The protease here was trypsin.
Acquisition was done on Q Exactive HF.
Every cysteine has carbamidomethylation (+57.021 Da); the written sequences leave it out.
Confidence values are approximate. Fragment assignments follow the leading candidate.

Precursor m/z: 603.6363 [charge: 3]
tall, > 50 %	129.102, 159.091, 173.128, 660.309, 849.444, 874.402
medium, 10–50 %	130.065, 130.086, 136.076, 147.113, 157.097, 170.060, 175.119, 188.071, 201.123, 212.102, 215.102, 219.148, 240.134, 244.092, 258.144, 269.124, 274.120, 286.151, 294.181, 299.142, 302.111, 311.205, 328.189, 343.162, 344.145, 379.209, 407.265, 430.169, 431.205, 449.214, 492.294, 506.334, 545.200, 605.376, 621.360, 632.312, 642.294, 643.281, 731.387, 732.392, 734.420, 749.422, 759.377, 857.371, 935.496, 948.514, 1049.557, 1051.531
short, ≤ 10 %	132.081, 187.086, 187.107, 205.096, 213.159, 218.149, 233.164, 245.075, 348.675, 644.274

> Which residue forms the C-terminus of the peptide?
Lysine, K.

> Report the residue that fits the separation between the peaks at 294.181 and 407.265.
It works out to 113.084, which fits leucine or isoleucine (L/I) (residue mass 113.084).

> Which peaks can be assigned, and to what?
{"147.113": "y1", "294.181": "y2", "407.265": "y3", "506.334": "y4", "621.360": "y5", "749.422": "y6", "935.496": "y7", "286.151": "b2", "449.214": "b3", "660.309": "b5", "759.377": "b6", "874.402": "b7", "129.102": "y1-H2O", "130.086": "y1-NH3", "732.392": "y6-NH3", "269.124": "b2-NH3", "431.205": "b3-H2O", "642.294": "b5-H2O", "643.281": "b5-NH3", "857.371": "b7-NH3", "632.312": "a5", "731.387": "a6", "187.107": "internal VD-CO", "212.102": "internal PN", "213.159": "internal VL", "215.102": "internal VD", "244.092": "internal QD", "274.120": "internal DW-CO", "302.111": "internal DW", "328.189": "internal DVL", "343.162": "internal QDV", "430.169": "internal DWQ", "545.200": "internal DWQD", "136.076": "Imm-Y", "159.091": "Imm-W"}

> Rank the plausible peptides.
1) ERYPNVDWQDVLFK (99%)

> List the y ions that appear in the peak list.
y1, y2, y3, y4, y5, y6 and y7.

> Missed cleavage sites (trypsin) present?
1 missed: after R2.

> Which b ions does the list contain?
b2, b3, b5, b6 and b7.

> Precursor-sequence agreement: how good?
Theoretical m/z 603.6371; mass error -1.2 ppm.